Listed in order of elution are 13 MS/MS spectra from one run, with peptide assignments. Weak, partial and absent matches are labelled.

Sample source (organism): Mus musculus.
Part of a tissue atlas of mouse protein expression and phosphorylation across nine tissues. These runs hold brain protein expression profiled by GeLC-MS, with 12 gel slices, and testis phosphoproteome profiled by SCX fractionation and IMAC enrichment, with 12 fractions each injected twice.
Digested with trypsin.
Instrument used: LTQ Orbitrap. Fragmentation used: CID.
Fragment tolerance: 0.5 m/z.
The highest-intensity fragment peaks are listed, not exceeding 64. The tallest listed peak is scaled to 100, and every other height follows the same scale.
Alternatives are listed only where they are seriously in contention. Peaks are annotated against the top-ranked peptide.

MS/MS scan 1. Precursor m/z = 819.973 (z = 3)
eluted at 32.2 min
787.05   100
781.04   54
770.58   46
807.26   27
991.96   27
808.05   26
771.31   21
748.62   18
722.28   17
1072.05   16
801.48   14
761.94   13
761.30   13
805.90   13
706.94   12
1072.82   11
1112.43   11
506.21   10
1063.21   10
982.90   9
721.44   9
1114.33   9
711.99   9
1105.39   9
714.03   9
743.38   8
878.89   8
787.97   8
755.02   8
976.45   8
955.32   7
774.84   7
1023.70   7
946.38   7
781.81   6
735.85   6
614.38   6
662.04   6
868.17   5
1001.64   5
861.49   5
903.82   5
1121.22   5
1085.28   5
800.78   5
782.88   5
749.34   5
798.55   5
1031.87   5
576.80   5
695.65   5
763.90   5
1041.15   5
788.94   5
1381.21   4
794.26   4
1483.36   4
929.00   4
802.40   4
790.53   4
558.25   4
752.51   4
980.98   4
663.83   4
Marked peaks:
506.21  y4
706.94  y12(2+)
771.31  y13(2+) +E
878.89  y15(2+) +QS
1072.05  y18(2+) +C[+57.0215]PE
714.03  b12(2+)
976.45  b17(2+)
1105.39  b19(2+) +EE
761.30  y7-H3PO4
722.28  y13-H3PO4(2+)
805.90  y14-H2O(2+)
982.90  y17-H2O(2+)
1112.43  y19-H2O(2+)
1031.87  b18-H2O(2+)
991.96  y17(2+) or b18-H3PO4(2+)
1063.21  y18-H2O(2+) or y18-NH3(2+)
1114.33  b10-H3PO4 or y10-H2O
787.05  precursor-H3PO4(3+)
Candidates:
#1 NTVC[+57.0215]PEQSES[+79.9663]LTGDS[+79.9663]GEEETK with an M+1 precursor | tentative, 50%
#2 NTVC[+57.0215]PEQSESLT[+79.9663]GDS[+79.9663]GEEETK with an M+1 precursor | speculative, 20%
#3 NTVC[+57.0215]PEQSES[+79.9663]LT[+79.9663]GDSGEEETK with an M+1 precursor | speculative, 15%
The fragments leave the site open.
Precursor neutral mass: 2456.897 Da (M+1 peak)

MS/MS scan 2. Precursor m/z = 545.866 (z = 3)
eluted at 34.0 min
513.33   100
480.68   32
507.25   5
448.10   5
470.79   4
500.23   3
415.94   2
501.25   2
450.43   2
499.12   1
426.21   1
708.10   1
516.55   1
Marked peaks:
500.23  y4
415.94  y6(2+) +YS[+79.9663]
513.33  precursor-H3PO4(3+)
Candidates:
#1 DS[+79.9663]RSLS[+79.9663]YS[+79.9663]PVER | speculative, 20%
#2 DSRS[+79.9663]LS[+79.9663]YS[+79.9663]PVER | speculative, 15%
#3 DS[+79.9663]RS[+79.9663]LSYS[+79.9663]PVER | speculative, 10%
The fragments leave the site open.
Precursor neutral mass: 1634.576 Da

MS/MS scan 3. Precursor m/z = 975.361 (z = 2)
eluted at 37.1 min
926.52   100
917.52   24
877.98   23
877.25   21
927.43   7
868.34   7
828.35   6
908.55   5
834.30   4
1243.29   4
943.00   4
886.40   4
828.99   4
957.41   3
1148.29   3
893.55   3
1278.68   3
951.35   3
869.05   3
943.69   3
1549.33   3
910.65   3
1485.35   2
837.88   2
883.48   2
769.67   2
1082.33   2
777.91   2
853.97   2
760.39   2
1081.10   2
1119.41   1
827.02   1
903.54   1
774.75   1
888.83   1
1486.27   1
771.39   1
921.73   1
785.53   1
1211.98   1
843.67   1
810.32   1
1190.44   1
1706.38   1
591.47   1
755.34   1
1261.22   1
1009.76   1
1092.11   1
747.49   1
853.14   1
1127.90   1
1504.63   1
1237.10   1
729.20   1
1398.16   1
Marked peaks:
1485.35  y12
883.48  y14(2+) +IS[+79.9663]
834.30  y14-H3PO4(2+)
771.39  b8-H3PO4
926.52  precursor-H3PO4(2+)
1486.27  y12 13C
Candidates:
#1 AIIS[+79.9663]SSDDS[+79.9663]S[+79.9663]DEDKLK | tentative, 45%
#2 AIISS[+79.9663]SDDS[+79.9663]S[+79.9663]DEDKLK | speculative, 10%
#3 AIISSS[+79.9663]DDS[+79.9663]S[+79.9663]DEDKLK | speculative, 5%
The fragments leave the site open.
Precursor neutral mass: 1948.707 Da

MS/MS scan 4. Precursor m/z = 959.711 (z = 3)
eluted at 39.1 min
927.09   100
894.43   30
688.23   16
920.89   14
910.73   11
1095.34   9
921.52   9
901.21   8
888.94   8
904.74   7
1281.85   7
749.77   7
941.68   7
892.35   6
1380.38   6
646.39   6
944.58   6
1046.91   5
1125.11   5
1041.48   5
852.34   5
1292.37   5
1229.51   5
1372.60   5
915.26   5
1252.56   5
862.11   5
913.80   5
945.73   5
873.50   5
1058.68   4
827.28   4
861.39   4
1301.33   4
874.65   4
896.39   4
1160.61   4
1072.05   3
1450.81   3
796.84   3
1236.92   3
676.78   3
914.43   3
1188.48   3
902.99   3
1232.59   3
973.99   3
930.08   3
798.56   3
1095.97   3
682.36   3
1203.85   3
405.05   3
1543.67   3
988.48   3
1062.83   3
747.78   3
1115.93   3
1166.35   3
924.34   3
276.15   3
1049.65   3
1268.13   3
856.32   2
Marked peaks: no ion series assigned
Candidates: none found
Precursor neutral mass: 2876.111 Da

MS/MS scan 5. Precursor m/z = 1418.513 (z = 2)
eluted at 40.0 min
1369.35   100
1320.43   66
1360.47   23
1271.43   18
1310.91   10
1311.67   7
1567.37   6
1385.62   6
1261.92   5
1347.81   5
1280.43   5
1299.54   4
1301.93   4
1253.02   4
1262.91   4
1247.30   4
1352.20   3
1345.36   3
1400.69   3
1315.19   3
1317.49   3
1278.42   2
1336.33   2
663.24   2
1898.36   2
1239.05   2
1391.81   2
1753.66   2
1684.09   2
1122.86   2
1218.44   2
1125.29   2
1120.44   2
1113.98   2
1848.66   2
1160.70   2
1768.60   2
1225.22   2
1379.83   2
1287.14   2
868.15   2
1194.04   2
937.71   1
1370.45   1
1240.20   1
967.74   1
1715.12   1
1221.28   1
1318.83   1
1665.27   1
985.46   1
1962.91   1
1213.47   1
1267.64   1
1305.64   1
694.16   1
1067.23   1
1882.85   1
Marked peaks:
663.24  y6
1317.49  y11
1310.91  y21(2+)
1898.36  b15
1345.36  b22(2+)
1299.54  y11-H2O
1753.66  y15-H3PO4
1261.92  y21-H3PO4(2+)
1301.93  y21-H2O(2+)
1125.29  b10-H3PO4
1369.35  precursor-H3PO4(2+)
Candidates:
#1 SQSEEQS[+79.9663]EAS[+79.9663]S[+79.9663]EHLEQFTQSAEK | speculative, 25%
#2 SQS[+79.9663]EEQSEAS[+79.9663]S[+79.9663]EHLEQFTQSAEK | speculative, 15%
#3 SQS[+79.9663]EEQS[+79.9663]EASS[+79.9663]EHLEQFTQSAEK | speculative, 5%
#4 SQSEEQS[+79.9663]EAS[+79.9663]SEHLEQFTQS[+79.9663]AEK | speculative, 5%
The fragments leave the site open.
Precursor neutral mass: 2835.011 Da

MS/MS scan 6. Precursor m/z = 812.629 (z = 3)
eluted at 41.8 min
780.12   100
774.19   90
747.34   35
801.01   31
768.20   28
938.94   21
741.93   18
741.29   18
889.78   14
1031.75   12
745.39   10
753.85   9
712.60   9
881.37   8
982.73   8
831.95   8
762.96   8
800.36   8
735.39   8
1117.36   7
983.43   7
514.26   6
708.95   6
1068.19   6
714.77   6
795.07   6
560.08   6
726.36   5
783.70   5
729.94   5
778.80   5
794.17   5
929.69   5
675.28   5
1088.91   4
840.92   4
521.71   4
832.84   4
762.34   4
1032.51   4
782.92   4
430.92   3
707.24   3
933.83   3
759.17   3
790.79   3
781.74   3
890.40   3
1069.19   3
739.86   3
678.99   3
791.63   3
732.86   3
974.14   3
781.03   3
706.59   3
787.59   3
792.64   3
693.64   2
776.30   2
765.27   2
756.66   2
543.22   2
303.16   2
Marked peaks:
303.16  y2 +KR
747.34  y12(2+)
881.37  y14(2+) +TS[+79.9663]
938.94  y15(2+) +D
1031.75  y16(2+) +W
1088.91  y17(2+) +N
1117.36  y18(2+) +G
745.39  y18(3+)
774.19  y19(3+) +S
560.08  b5
675.28  b6 +D
776.30  b7 +T
889.78  y15-H3PO4(2+)
741.93  y19-H3PO4(3+)
543.22  b5-NH3
780.12  precursor-H3PO4(3+)
Candidates:
#1 DSGNWDTS[+79.9663]GS[+79.9663]ELS[+79.9663]EGELEKR | tentative, 55%
#2 DSGNWDT[+79.9663]SGS[+79.9663]ELS[+79.9663]EGELEKR | speculative, 20%
#3 DSGNWDT[+79.9663]S[+79.9663]GSELS[+79.9663]EGELEKR | speculative, 20%
The fragments leave the site open.
Precursor neutral mass: 2434.865 Da

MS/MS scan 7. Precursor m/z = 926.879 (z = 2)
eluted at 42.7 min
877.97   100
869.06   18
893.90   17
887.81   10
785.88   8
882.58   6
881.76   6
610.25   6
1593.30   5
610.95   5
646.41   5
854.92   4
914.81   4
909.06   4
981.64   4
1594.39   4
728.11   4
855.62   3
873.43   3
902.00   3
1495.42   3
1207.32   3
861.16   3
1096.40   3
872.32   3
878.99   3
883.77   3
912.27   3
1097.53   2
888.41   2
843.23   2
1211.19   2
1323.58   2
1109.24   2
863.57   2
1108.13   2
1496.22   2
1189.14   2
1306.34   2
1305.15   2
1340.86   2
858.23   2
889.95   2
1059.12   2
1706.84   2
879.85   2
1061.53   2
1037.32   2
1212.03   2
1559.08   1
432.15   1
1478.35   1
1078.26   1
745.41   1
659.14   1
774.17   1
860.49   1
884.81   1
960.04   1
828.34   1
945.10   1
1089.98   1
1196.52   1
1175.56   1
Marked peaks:
646.41  y6
882.58  y8 +HV
981.64  y9 +V
785.88  y14(2+)
872.32  b7
1207.32  b10 +VHV
659.14  b6-H3PO4
774.17  b7-H3PO4
873.43  b8-H3PO4
1109.24  b10-H3PO4
1323.58  b12-H3PO4
1495.42  b14-H3PO4
877.97  precursor-H3PO4(2+)
883.77  y8 13C
1496.22  b14-H3PO4 13C
Candidates:
#1 S[+79.9663]DDDEDDVHVTIGDIK | firm, 99%
Modified residues: phosphorylation on S1
Precursor neutral mass: 1851.743 Da
Termini: one end was not made by the enzyme
Order not shown by the fragments: S1-D2, D3-D7, H9-V10, T11-K16

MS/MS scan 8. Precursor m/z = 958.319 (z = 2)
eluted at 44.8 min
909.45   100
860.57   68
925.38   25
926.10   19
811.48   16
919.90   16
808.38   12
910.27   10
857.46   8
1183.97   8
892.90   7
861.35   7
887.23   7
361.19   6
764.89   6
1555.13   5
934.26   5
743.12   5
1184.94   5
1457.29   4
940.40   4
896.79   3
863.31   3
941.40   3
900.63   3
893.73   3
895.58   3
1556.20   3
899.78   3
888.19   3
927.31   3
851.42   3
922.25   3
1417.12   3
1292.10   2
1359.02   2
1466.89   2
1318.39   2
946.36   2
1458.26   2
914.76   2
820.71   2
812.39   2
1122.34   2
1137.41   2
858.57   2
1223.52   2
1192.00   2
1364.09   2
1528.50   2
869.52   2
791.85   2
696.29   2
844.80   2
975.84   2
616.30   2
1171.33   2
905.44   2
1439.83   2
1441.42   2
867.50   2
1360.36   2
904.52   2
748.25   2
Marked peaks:
361.19  y2 +WR
1318.39  y9
946.36  b7
808.38  y12-H3PO4(2+)
1457.29  b12-H3PO4
857.46  y6 or y12(2+)
909.45  precursor-H3PO4(2+)
1458.26  b12-H3PO4 13C
Candidates:
#1 AMS[+79.9663]EVT[+79.9663]S[+79.9663]LHEDDWR | fair, 70%
Precursor neutral mass: 1914.623 Da

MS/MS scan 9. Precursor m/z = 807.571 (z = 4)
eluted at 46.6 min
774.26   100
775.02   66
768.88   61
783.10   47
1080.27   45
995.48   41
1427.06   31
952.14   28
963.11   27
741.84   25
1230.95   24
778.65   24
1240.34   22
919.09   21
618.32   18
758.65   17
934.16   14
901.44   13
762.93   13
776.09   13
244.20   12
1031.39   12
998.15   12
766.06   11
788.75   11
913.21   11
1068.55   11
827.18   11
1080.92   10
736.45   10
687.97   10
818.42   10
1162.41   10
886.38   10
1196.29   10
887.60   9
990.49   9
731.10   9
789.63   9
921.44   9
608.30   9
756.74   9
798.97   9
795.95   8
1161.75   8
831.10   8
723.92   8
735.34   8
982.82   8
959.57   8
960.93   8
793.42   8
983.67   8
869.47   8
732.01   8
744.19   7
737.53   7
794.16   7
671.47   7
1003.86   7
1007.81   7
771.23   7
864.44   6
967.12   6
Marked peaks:
244.20  y2 +PK
618.32  y5 +QDM
818.42  y7 +SL
1068.55  y9 +YS
778.65  b12(2+)
1080.27  b17(2+)
1162.41  b18(2+) +Y
1427.06  b23(2+)
1003.86  y17-H2O(2+)
793.42  b13-H3PO4(2+)
901.44  b15-H3PO4(2+)
967.12  b16-H3PO4(2+)
1031.39  b17-H3PO4(2+)
783.10  precursor-H3PO4(4+)
Candidates:
#1 LEET[+79.9663]EVRS[+79.9663]VAS[+79.9663]NQSEMEYSSLQDMPK | speculative, 30%
#2 LEETEVRS[+79.9663]VAS[+79.9663]NQS[+79.9663]EMEYSSLQDMPK | speculative, 20%
#3 LEET[+79.9663]EVRSVAS[+79.9663]NQS[+79.9663]EMEYSSLQDMPK | speculative, 20%
#4 LEET[+79.9663]EVRS[+79.9663]VASNQS[+79.9663]EMEYSSLQDMPK | speculative, 10%
The fragments leave the site open.
Precursor neutral mass: 3226.255 Da

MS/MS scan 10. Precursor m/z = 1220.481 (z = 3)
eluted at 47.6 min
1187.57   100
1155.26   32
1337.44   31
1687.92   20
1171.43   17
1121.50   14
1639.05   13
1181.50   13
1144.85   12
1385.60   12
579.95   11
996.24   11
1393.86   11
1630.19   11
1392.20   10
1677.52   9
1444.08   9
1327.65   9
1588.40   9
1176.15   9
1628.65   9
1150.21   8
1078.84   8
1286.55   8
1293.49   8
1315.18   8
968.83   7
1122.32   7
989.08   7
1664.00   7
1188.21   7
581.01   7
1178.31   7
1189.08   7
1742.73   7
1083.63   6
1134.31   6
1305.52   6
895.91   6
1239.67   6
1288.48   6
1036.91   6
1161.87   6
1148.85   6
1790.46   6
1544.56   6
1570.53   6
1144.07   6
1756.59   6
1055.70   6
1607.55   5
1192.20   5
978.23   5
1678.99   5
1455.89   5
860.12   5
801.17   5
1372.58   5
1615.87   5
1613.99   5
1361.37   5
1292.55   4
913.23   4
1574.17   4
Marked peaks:
1570.53  y14
1337.44  y23(2+)
1393.86  y24(2+) +I
1544.56  y26(2+) +WD
1687.92  y29(2+) +GTE
1083.63  b10
1239.67  b11 +R
1444.08  b25(2+)
1181.50  y10-NH3
1144.85  y20-H2O(2+)
1161.87  y21-H3PO4(2+)
1288.48  y23-H3PO4(2+)
1639.05  y29-H3PO4(2+)
996.24  b18-H3PO4(2+)
1121.50  b20-H2O(2+)
1677.52  b30-H2O(2+)
Candidates:
#1 NAVGTEWDIPRNES[+79.9663]S[+79.9663]DSALGDSES[+79.9663]EDTGPDIR | speculative, 20%
#2 NAVGTEWDIPRNES[+79.9663]S[+79.9663]DSALGDSESEDT[+79.9663]GPDIR | speculative, 15%
#3 NAVGTEWDIPRNES[+79.9663]S[+79.9663]DSALGDS[+79.9663]ESEDTGPDIR | speculative, 15%
The fragments leave the site open.
Precursor neutral mass: 3658.421 Da

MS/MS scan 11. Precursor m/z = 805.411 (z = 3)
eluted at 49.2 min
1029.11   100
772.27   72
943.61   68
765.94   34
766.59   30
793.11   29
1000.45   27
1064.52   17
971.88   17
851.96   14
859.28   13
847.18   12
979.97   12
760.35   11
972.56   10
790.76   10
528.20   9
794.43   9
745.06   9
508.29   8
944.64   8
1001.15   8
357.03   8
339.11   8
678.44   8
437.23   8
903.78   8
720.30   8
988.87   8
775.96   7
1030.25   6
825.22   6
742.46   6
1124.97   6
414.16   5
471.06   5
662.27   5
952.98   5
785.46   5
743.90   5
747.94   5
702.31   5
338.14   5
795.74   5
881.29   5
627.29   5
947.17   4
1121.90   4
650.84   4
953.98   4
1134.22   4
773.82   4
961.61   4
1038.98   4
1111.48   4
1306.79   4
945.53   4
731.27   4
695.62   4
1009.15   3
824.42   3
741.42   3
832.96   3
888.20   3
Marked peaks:
338.14  y2 +YR
437.23  y3 +V
508.29  y4 +A
678.44  y6 +GL
760.35  y18(2+)
943.61  y23(2+)
971.88  y24(2+) +G
1000.45  y25(2+) +G
1029.11  y26(2+) +G
1064.52  y27(2+) +A
1038.98  b28(2+)
961.61  y10-NH3
Candidates:
#1 [+43.0058]-AATAGGGPGAAAGAVGAGGAAAASGLAVYR | tentative, 40%
Precursor neutral mass: 2413.211 Da

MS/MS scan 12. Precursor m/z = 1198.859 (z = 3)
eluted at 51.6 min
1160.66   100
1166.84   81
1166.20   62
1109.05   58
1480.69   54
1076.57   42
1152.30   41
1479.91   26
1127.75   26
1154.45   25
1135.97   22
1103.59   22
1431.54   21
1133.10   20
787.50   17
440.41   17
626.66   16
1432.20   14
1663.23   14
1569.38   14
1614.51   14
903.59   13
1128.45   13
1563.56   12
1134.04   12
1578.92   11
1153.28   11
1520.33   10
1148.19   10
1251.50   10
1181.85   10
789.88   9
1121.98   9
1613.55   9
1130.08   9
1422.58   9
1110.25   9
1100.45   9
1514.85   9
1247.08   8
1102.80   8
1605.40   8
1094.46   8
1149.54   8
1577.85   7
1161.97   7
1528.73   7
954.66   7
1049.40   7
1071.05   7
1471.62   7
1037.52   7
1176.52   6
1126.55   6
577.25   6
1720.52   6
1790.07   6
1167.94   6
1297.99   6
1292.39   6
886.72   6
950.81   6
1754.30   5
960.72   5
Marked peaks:
440.41  y4
787.50  y7 +PLH
1154.45  y10 +SLS[+79.9663]
1251.50  y11 +P
626.66  y11(2+)
1103.59  y19(2+)
1152.30  y20(2+) +P
1614.51  y28(2+)
1076.57  y28(3+)
1109.05  y29(3+) +P
1292.39  b12
1563.56  b15 +PSS
1049.40  y9-H2O
1094.46  y19-H2O(2+)
1514.85  y27-H3PO4(2+)
1605.40  y28-H2O(2+)
1569.38  b28-H2O(2+)
1577.85  b29-H3PO4(2+)
789.88  b16-H3PO4(2+) or y13(2+)
1431.54  y25(2+) or y26-H3PO4(2+)
1613.55  b30-H3PO4(2+) or y29-H3PO4(2+)
1166.20  precursor-H3PO4(3+)
Candidates:
#1 AQAPTS[+79.9663]PPC[+57.0215]NSTPSSLLLNC[+57.0215]S[+79.9663]PSLS[+79.9663]PLHPAPR | tentative, 40%
#2 AQAPTSPPC[+57.0215]NST[+79.9663]PSSLLLNC[+57.0215]S[+79.9663]PSLS[+79.9663]PLHPAPR | speculative, 20%
#3 AQAPTSPPC[+57.0215]NS[+79.9663]TPSSLLLNC[+57.0215]S[+79.9663]PSLS[+79.9663]PLHPAPR | speculative, 10%
#4 AQAPTS[+79.9663]PPC[+57.0215]NSTPSSLLLNC[+57.0215]S[+79.9663]PS[+79.9663]LSPLHPAPR | speculative, 5%
The fragments leave the site open.
Precursor neutral mass: 3593.555 Da

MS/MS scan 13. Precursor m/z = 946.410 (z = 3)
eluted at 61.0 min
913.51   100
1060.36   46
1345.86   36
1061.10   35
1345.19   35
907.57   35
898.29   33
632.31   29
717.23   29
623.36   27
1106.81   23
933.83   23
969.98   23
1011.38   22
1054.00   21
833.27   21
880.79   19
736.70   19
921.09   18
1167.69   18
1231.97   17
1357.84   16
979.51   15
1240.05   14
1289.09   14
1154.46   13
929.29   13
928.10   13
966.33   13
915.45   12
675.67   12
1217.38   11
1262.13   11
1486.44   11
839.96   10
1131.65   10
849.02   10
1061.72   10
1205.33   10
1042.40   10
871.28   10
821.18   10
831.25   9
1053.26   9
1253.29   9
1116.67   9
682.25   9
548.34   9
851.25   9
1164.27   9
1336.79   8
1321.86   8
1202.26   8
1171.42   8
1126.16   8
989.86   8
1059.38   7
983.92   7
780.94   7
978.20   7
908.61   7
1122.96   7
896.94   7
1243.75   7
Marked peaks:
632.31  y5
898.29  y7 +S[+79.9663]V
675.67  y11(2+)
833.27  y14(2+) +DAE
1060.36  y18(2+)
1231.97  y21(2+) +DDL
717.23  b6
929.29  b8 +PD
1042.40  b9 +L
1171.42  b10 +E
969.98  b17(2+)
1167.69  b20(2+) +S[+79.9663]VE
1345.86  b23(2+) +DQI
849.02  y15-H3PO4(2+)
871.28  b16-H3PO4(2+)
921.09  b17-H3PO4(2+)
913.51  precursor-H3PO4(3+)
Candidates:
#1 LFIDDLPDLEDAEGT[+79.9663]DVS[+79.9663]VEDQIK with an M+1 precursor | good, 90%
Modified residues: phosphorylation on T15 and phosphorylation on S18
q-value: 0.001
Precursor neutral mass: 2836.208 Da (M+1 peak)
Order not shown by the fragments: L1-I3, D4-L6, P7-D8, D11-E13, G14-V17, S18-V19, D21-I23